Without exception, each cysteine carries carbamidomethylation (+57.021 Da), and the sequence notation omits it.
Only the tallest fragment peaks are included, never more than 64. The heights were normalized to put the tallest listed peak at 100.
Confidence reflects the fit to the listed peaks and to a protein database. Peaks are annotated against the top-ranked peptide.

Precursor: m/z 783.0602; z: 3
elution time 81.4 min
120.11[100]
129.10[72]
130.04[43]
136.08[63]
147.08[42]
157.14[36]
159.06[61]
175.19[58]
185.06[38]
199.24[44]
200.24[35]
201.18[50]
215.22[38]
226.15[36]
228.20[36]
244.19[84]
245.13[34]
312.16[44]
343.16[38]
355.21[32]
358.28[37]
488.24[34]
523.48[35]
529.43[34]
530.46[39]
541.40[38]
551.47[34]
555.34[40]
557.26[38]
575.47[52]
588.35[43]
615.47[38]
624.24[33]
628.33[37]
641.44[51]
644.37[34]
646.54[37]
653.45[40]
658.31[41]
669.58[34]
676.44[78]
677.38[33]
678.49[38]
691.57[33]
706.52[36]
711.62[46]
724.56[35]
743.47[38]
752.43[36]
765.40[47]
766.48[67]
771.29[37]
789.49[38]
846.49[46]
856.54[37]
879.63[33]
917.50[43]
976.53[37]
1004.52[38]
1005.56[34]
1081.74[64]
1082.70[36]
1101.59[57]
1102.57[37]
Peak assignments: {"y1": 147.08, "y2": 244.19, "y4": 488.24, "y5": 575.47, "y6": 676.44, "y7": 789.49, "y8": 917.50, "y9": 1004.52, "y11^2": 624.24, "b3": 343.16, "b4": 529.43, "b5": 658.31, "b9^2": 551.47, "immonium W": 159.06, "y6+i": 677.38}
Best match: KTLWETLNDLESQLTSDEPK (confidence 99%)
Modifications: none | Mass error: -0.1 ppm | Share of listed intensity explained: 25% | Bonds covered: 12 of 19 | Protein match: non-specific serine/threonine protein kinase (A0A913YCT5) | Residues: 1227-1246

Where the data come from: The sample analysed here came from Exaiptasia diaphana. Host fraction separated from symbionts by centrifugation, freeze-dried; proteins from metabolite-extraction pellet by filter-aided prep (SDC, reduction, alkylation, trypsin), C18 desalting; nanoLC C18 gradient, Orbitrap Fusion Lumos DDA top-20 HCD, ion-trap MS2. Experimental condition: material: host tissue fraction (symbionts removed). The peptides come from proteins digested with trypsin. Fragmentation was carried out by HCD, with Orbitrap Fusion Lumos as the instrument. Low-resolution MS/MS; allow 0.5 m/z on fragment masses.